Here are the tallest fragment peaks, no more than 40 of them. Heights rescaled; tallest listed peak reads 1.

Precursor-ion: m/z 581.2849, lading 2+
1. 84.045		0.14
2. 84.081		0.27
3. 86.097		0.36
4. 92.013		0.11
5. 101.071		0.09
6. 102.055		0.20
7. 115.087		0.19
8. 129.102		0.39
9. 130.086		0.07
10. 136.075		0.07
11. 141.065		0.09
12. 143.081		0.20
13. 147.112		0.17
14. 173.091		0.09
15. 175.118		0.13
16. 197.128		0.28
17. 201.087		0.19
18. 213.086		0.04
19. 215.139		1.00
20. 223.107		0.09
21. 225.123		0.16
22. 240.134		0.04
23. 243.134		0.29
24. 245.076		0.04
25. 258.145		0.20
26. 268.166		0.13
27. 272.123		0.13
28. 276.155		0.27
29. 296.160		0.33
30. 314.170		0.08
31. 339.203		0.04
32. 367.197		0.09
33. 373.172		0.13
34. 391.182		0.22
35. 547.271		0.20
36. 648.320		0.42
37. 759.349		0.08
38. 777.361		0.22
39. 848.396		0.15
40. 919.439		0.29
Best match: ELAAETGVDEK - very strong
Mods: none
Monoisotopic mass: 1160.5561 Da
Mass error: -0.7 ppm
Share of listed intensity explained: 86%
Protein's organism: Phaeocystis antarctica
Precursor neutral mass: 1160.555 Da
Matched peaks: a2 (215.139), y6 (648.320), y1-H2O (129.102), imm L/I (86.097), b3-H2O (296.160), b2 (243.134), y9 (919.439), imm K-NH3 (84.081), y2 (276.155), y7 (777.361), y3 (391.182), y5 (547.271), a1 (102.055), AA internal (143.081), y2-H2O (258.145), AA-CO internal (115.087), AE internal (201.087), y1 (147.112), b2-H2O (225.123), y8 (848.396), imm E-H2O (84.045), y3-H2O (373.172), AAE internal (272.123), b4-H2O (367.197), AE-CO internal (173.091), b3 (314.170), y7-H2O (759.349), y1-NH3 (130.086), DE internal (245.076)

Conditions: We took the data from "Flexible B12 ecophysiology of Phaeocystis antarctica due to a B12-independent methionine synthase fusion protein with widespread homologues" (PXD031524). The material is from Phaeocystis antarctica. The study examines how the Antarctic haptophyte Phaeocystis antarctica responds to a matrix of iron and vitamin B12 conditions, testing whether it requires B12. Cultures were analysed by label-free shotgun proteomics with proteogenomics, which detected a B12-independent methionine synthase fusion protein (MetE-fusion). Cleavage enzyme: trypsin. MS instrument: Q Exactive.